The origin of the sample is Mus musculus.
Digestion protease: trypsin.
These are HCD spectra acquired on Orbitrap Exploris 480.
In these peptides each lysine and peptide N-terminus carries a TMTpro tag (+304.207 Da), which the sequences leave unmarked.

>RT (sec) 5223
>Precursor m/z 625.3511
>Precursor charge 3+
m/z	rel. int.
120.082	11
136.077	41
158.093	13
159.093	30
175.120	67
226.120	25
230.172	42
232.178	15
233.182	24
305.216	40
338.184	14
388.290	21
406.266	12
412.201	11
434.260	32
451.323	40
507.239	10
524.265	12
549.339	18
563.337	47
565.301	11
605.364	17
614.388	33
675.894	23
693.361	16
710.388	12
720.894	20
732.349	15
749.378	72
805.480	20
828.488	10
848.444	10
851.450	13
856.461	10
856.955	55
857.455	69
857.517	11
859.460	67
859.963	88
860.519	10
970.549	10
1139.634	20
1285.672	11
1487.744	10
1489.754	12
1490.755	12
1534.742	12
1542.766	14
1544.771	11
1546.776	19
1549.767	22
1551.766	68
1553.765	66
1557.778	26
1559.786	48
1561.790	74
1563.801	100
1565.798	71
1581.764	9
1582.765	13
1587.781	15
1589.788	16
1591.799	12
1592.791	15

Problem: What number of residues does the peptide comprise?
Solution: It has 9 residues.

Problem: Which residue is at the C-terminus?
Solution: It is arginine (R).

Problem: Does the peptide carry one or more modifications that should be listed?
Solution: No modification to report.

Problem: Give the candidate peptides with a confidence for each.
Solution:
#1 EMQKPQWYR | 0.99

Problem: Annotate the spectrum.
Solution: 175.120 is y1, 338.184 is y2, 524.265 is y3, 749.378 is y5, 720.894 is y8++, 434.260 is b1, 565.301 is b2, 693.361 is b3, 563.337 is b4++, 675.894 is b6++, 158.093 is y1-NH3, 507.239 is y3-NH3, 732.349 is y5-NH3, 406.266 is a1, 412.201 is PQW internal, 136.077 is immonium Y, 159.093 is immonium W, 305.216 is cleaved tag